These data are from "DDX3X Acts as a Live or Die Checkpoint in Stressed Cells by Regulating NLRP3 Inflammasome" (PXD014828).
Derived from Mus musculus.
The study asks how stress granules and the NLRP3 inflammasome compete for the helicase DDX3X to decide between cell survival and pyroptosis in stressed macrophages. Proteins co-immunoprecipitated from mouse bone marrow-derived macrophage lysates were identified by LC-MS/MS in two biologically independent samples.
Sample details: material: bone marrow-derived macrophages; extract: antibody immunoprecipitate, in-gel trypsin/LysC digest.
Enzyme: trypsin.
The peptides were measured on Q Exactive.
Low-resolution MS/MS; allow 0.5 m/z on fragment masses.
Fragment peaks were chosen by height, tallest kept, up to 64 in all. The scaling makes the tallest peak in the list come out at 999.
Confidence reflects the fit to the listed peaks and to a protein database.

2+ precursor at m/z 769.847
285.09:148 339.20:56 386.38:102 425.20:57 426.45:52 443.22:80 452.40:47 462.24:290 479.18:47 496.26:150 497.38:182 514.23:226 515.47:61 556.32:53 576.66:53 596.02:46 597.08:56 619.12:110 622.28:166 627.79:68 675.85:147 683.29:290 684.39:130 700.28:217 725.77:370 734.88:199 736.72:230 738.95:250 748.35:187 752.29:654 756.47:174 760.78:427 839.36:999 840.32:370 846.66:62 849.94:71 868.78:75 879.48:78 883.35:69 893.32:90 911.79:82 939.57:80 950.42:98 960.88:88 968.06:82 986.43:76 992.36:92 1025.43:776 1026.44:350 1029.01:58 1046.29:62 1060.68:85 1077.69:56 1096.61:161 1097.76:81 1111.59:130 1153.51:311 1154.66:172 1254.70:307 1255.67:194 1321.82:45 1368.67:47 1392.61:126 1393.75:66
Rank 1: [Carbamidomethyl]-LNTGAWGC[Carbamidomethyl]C[Carbamidomethyl]PFAK
Match probability: 70%
Neutral mass: 1537.679 Da
Peak labels: y4 462.24; y5 622.28; y7 839.36; y8 1025.43; y9 1096.61; y10 1153.51; y11 1254.70; y11++ 627.79; y12 1368.67; b2 285.09; b3 386.38; b4 443.22; b5 514.23; b6 700.28; b12 1392.61; y12-H2O++ 675.85; b4-H2O 425.20; b5-H2O 496.26; b6-NH3 683.29; prec-H2O++ 760.78; b6-NH3 iso1 684.39; y7 iso1 840.32; y8 iso1 1026.44; y9 iso1 1097.76; y10 iso1 1154.66; y11 iso1 1255.67; b12 iso1 1393.75